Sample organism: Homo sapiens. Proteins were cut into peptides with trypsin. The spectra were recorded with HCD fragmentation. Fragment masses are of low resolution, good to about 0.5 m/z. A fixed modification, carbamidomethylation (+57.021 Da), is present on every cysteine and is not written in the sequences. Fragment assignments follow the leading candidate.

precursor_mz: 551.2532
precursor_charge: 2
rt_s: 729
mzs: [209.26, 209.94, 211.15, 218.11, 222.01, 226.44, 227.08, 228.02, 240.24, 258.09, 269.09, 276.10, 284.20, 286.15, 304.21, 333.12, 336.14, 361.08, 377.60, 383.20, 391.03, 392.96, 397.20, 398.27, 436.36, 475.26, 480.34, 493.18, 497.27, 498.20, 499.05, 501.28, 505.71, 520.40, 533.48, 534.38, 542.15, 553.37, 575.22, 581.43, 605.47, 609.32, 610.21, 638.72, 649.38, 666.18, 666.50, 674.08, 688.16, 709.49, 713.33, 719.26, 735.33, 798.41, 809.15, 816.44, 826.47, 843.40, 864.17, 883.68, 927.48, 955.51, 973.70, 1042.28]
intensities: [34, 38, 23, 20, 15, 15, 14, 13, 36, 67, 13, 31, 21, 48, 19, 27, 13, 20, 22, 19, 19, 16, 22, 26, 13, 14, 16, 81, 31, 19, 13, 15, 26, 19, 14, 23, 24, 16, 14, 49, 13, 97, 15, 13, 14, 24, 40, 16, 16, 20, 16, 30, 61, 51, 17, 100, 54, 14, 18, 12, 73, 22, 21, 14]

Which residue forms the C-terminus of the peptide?
K = lysine.

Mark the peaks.
258.09 [a2] | 269.09 [b2-NH3] | 276.10 [y2] | 286.15 [b2] | 383.20 [b3] | 436.36 [y3] | 480.34 [b4] | 493.18 [y4] | 542.15 [precursor-H2O(2+)] | 609.32 [b5] | 610.21 [b5 13C] | 649.38 [b6-NH3] | 666.50 [b6] | 719.26 [y6] | 816.44 [y7] | 826.47 [b7] | 955.51 [b8]

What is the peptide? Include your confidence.
REPPEGCEK
Confidence: very high

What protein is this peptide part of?
Protein FAM117A (FAM117A, Q9C073), residues 338 to 346.